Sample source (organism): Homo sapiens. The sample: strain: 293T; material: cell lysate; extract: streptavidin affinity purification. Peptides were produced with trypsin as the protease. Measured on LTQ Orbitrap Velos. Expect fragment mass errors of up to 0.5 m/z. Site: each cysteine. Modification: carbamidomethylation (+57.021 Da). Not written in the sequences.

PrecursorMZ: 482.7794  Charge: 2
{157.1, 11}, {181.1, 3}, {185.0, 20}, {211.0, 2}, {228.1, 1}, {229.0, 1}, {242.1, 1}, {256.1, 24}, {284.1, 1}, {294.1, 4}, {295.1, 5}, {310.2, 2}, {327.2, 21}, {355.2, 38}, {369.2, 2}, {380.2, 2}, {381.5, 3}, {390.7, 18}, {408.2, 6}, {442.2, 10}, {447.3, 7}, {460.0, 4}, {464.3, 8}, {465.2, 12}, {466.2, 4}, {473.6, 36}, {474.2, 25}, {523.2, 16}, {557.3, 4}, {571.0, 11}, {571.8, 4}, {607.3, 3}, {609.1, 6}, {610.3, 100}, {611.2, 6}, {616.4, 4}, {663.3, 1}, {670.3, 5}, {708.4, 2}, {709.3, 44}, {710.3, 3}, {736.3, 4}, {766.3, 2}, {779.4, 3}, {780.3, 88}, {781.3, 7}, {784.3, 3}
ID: ALAVSDLNR[Label:13C(6)], 99%
Backbone bonds with an ion: 8 of 8 | Source protein: Pyruvate carboxylase, mitochondrial (PC, P11498) | Protein positions: 1062-1070 | Protein's organism: Homo sapiens
Matched peaks: 157.1 (a2), 181.1 (y1), 185.0 (b2), 228.1 (a3), 256.1 (b3), 295.1 (y2), 327.2 (a4), 355.2 (b4), 390.7 (y7^2), 408.2 (y3), 442.2 (b5), 447.3 (y8^2), 473.6 (precursor-18^2), 523.2 (y4), 557.3 (b6), 610.3 (y5), 611.2 (y5 M+1), 670.3 (b7), 709.3 (y6), 710.3 (y6 M+1), 766.3 (b8-18), 780.3 (y7), 781.3 (y7 M+1), 784.3 (b8)